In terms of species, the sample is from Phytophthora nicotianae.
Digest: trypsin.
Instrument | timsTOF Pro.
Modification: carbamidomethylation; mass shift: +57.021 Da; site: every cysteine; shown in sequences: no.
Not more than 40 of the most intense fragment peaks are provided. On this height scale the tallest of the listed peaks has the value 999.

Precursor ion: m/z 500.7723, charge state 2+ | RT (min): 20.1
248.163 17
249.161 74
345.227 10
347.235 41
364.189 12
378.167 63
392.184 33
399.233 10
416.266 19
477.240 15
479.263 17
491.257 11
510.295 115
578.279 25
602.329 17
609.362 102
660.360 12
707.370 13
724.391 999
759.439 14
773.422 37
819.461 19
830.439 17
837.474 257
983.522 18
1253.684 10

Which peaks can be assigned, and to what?
248.163: y2, 347.235: y3, 510.295: y4, 609.362: y5, 724.391: y6, 837.474: y7, 392.184: b3, 491.257: b4, 707.370: y6-NH3, 819.461: y7-H2O, 249.161: a2, 364.189: a3, 378.167: internal DVY, 477.240: internal DVYV

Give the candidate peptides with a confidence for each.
{"YIDVYVTK": "near certain"}

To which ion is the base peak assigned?
At m/z 724.391 the ion is y6, which denotes the last 6 residues (DVYVTK), charge 1+.